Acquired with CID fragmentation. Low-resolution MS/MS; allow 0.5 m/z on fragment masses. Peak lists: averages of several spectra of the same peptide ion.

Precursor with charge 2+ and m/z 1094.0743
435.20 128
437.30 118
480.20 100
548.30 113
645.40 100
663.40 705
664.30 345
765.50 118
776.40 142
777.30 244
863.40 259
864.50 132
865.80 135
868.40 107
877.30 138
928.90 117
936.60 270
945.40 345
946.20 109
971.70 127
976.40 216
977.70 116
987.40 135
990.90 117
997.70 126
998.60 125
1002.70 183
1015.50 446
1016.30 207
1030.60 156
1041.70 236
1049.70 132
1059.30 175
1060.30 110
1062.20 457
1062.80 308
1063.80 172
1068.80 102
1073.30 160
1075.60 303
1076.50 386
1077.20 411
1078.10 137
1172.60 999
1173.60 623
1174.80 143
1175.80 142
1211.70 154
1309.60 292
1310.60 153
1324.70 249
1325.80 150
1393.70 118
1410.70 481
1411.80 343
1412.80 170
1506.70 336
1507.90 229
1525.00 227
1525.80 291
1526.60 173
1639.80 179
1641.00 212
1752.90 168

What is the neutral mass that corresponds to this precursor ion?
The neutral mass is 2186.134 Da, from (m/z − 1.00728) × 2.

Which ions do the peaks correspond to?
437.30,y3
663.40,y5
776.40,y6
863.40,y7
976.40,y8
1075.60,y9
1172.60,y10
1309.60,y11
1410.70,y12
1525.80,y13
1639.80,y14
1752.90,y15
945.40,y16(2+)
435.20,b4
548.30,b5
777.30,b7
1015.50,b9
1211.70,b11
1324.70,b12
1525.00,b14
645.40,b6-NH3
1506.70,b14-H2O
1393.70,b13-H2O or y12-NH3
664.30,y5 iso1
864.50,y7 iso1
1173.60,y10 iso1
1310.60,y11 iso1
1325.80,b12 iso1
1641.00,y14 iso1

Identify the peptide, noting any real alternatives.
* IAIHLNDTHPVLSIPEMMR: 99%

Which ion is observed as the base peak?
The ion observed at m/z 1172.60 is y10. It represents the last 10 residues (PVLSIPEMMR), charge 1+.